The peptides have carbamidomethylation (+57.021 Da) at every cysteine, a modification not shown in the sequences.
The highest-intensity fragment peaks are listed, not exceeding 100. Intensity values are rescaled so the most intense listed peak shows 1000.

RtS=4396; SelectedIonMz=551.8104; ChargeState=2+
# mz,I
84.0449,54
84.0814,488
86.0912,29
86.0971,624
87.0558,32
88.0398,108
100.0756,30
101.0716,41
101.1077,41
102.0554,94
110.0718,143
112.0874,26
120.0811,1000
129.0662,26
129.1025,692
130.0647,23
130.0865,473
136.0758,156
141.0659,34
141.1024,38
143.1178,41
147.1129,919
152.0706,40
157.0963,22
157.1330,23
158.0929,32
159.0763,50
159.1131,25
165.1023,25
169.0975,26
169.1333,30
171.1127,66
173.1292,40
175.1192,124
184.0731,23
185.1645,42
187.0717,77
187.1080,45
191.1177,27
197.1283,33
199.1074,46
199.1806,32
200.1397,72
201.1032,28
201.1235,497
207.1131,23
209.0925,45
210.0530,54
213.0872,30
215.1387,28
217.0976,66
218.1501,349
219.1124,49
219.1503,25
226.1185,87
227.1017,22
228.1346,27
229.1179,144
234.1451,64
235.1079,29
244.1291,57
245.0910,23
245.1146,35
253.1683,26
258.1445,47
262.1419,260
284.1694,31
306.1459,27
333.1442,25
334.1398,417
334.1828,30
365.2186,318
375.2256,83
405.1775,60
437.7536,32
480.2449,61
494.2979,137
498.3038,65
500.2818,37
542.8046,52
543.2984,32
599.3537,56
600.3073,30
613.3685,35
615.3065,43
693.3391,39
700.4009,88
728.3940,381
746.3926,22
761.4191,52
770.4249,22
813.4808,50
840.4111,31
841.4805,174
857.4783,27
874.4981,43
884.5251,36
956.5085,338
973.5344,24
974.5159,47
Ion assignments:
147.1129 → y1
262.1419 → y2
375.2256 → y3
761.4191 → y6
874.4981 → y7
437.7536 → y7(2+)
494.2979 → y8(2+)
229.1179 → b2
498.3038 → b4
599.3537 → b5
728.3940 → b6
841.4805 → b7
956.5085 → b8
129.1025 → y1-H2O
130.0865 → y1-NH3
244.1291 → y2-H2O
245.1146 → y2-NH3
857.4783 → y7-NH3
88.0398 → a1
201.1235 → a2
700.4009 → a6
813.4808 → a7
542.8046 → precursor-H2O(2+)
543.2984 → precursor-NH3(2+)
500.2818 → LRTE internal
84.0449 → imm E-H2O
84.0814 → imm K-NH3
86.0971 → imm L/I
101.1077 → imm K
102.0554 → imm E
112.0874 → imm R-NH3
Leading candidate: DLLRTELDK [0.99]
Chemical formula: C47H83N13O17
Matched intensity: 56%
Backbone bonds with an ion: 8 of 8
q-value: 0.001
Source protein: Uncharacterized protein F13E6.1 (F13E6.1, P55326)
Location: 62-70
Stretches of unproven order: none

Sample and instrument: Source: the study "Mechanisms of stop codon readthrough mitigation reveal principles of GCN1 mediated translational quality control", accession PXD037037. The study's record names Caenorhabditis elegans and Homo sapiens. Proteins were digested with trypsin. Mass spectrometer: Q Exactive HF. Fragmentation method: HCD.